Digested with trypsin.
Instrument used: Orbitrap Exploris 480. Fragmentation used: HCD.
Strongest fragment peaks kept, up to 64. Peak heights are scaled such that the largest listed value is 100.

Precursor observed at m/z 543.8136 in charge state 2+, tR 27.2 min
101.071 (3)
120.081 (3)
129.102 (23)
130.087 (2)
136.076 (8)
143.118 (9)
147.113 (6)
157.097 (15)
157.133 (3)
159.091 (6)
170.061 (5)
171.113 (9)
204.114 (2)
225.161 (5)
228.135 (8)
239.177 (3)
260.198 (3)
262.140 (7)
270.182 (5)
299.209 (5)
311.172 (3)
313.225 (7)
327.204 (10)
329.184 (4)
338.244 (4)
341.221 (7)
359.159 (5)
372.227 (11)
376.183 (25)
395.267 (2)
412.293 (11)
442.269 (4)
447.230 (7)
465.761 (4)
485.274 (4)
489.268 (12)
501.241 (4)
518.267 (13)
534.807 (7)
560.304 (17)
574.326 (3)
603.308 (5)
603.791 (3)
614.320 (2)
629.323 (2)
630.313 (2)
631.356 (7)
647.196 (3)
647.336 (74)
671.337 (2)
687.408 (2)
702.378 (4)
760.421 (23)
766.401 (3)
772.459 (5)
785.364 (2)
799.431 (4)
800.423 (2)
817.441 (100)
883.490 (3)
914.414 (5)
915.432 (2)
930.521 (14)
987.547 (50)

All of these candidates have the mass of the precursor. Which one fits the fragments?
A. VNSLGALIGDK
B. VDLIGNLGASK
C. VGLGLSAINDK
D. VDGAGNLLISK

Best fit: C

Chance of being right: 99%
Annotation:
ion	m/z
y1+	147.11
y2+	262.14
y3+	376.18
y4+	489.27
y5+	560.30
y6+	647.34
y7+	760.42
y8+	817.44
y9+	930.52
y10+	987.55
b2+	157.10
b3+	270.18
b4+	327.20
y1-NH3+	130.09
y3-NH3+	359.16
y6-H2O+	629.32
y6-NH3+	630.31
y8-H2O+	799.43
y8-NH3+	800.42
y10-H2O++	485.27
a2+	129.10
a4+	299.21
precursor-H2O++	534.81
int GL-CO	143.12
int GL	171.11
int IN	228.14
int GLSA	329.18
int GLGL	341.22